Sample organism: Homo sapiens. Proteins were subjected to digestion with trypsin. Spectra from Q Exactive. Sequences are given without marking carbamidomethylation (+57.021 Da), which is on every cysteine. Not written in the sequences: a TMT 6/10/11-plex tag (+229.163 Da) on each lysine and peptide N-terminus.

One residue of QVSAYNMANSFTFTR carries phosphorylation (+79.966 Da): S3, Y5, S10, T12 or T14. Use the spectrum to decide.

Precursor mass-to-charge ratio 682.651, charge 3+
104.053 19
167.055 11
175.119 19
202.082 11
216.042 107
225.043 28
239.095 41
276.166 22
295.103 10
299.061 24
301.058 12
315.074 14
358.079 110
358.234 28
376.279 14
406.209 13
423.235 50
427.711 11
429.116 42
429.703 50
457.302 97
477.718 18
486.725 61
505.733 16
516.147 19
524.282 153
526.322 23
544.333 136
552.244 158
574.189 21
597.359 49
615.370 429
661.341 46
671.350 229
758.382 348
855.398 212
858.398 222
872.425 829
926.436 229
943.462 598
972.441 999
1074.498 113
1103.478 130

The site that agrees with b3 at 544.333 and b4 at 615.370 is Y5 and not S3. For y7 at 872.425, y8 at 943.462 and b6 at 972.441, Y5 gives a match and placement on S10 gives none. Ion(s) y7 at 872.425, y8 at 943.462 and b6 at 972.441: match for Y5, no match for T12. The peptide is QVSAY[Phospho]NMANSFTFTR; the site is Y5.

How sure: 99%
What each peak is: 972.441 (b6); 872.425 (y7); 943.462 (y8); 615.370 (b4); 758.382 (y6); 926.436 (y8-NH3); 671.350 (y5); 858.398 (b5); 855.398 (y7-NH3); 524.282 (y4); 544.333 (b3); 1103.478 (b7); 1074.498 (y9); 358.079 (int. Y[Phospho]N); 216.042 (immonium Y(ph)); 457.302 (b2); 423.235 (y3); 597.359 (b4-H2O); 429.116 (int. AY[Phospho]N); 526.322 (b3-H2O); 276.166 (y2); 104.053 (immonium M); 175.119 (y1); 516.147 (int. SAY[Phospho]N); 315.074 (int. AY[Phospho]); 406.209 (y3-NH3); 202.082 (int. NS); 427.711 (y7-H2O++)